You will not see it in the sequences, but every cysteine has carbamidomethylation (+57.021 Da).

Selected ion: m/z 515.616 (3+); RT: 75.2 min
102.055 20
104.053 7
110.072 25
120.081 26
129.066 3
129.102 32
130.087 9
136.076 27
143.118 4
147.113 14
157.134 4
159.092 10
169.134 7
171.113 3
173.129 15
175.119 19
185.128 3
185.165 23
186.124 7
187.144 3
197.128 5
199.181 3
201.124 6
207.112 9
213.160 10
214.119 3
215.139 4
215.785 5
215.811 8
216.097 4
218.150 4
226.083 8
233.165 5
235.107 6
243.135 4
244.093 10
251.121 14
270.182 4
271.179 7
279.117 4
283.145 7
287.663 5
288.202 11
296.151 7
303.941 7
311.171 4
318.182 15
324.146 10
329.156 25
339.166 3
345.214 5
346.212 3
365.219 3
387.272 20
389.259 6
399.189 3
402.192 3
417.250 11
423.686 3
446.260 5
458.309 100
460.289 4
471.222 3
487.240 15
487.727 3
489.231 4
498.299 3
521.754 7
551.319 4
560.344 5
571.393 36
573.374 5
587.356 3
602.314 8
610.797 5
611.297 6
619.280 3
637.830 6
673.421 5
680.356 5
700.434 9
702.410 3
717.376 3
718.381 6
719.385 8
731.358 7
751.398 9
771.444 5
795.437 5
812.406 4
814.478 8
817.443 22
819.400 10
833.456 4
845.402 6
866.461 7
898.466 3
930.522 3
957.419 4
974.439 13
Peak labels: [(175.119, "y1+"), (288.202, "y2+"), (387.272, "y3+"), (458.309, "y4+"), (571.393, "y5+"), (700.434, "y6+"), (814.478, "y7+"), (680.356, "y12++"), (186.124, "b2+"), (489.231, "b5+"), (602.314, "b6+"), (731.358, "b7+"), (845.402, "b8+"), (974.439, "b9+"), (487.727, "b9++"), (271.179, "y2-NH3+"), (471.222, "b5-H2O+"), (957.419, "b9-NH3+"), (102.055, "imm. E")]
Putative peptide: GKESSIENEIAVLR 99%
Elemental formula: C65H113N19O24 | Backbone bonds with an ion: 10 of 13 | Protein: Calcium/calmodulin-dependent protein kinase type 1D (Camk1d, Q8BW96) | Protein positions: 61-74 | Organism: Mus musculus

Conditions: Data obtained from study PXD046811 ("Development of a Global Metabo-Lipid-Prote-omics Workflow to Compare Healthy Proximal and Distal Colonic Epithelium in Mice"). Sample from Mus musculus. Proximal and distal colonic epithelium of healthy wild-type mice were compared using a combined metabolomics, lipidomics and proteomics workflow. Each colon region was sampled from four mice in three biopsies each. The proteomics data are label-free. Sample conditions: genotype: wild type; health: healthy. Digestion protease: trypsin. Fragment spectra were generated by HCD and measured on Q Exactive HF-X.